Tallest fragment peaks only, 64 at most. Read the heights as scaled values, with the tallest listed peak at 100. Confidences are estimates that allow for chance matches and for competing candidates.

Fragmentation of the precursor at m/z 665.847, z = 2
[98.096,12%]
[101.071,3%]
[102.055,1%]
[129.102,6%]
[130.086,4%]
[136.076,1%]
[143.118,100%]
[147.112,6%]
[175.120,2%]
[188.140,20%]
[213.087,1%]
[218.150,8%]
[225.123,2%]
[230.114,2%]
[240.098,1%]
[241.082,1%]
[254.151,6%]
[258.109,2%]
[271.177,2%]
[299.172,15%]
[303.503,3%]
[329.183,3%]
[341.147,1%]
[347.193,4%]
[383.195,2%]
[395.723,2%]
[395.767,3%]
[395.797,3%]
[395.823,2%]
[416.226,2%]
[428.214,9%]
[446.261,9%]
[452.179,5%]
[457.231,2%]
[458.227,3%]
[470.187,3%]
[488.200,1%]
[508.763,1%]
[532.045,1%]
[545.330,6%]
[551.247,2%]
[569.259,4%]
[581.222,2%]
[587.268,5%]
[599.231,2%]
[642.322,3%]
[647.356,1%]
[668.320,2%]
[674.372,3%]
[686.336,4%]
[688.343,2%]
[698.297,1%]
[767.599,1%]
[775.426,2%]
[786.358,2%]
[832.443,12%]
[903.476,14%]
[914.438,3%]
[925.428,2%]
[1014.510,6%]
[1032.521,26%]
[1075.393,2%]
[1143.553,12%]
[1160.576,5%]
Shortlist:
1) [Carbamidomethyl]-IQEAGTEVVEAK, fairly confident, 85%
PTMs: carbamidomethylation on the N-terminus
Elemental formula: C56H95N15O22
Theoretical neutral mass: 1329.6776 Da
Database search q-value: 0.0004
Neutral mass: 1329.679 Da
Stretches of unproven order: none
Peaks accounted for: 101.071 -> Imm-Q, 102.055 -> Imm-E, 129.102 -> y1-H2O, 130.086 -> y1-NH3, 143.118 -> a1, 147.112 -> y1, 218.150 -> y2, 230.114 -> internal AGT, 240.098 -> internal QE-H2O, 258.109 -> internal QE, 271.177 -> a2, 299.172 -> b2, 329.183 -> y3-H2O, 347.193 -> y3, 428.214 -> b3, 446.261 -> y4, 457.231 -> internal EVVE, 545.330 -> y5, 674.372 -> y6, 775.426 -> y7, 786.358 -> b7, 832.443 -> y8, 903.476 -> y9, 1014.510 -> y10-H2O, 1032.521 -> y10, 1143.553 -> y11-NH3, 1160.576 -> y11

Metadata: organism=Schistosoma mansoni. The sample: material: esophageal fragment; time: adult, 45 days after mouse infection. Protease: trypsin.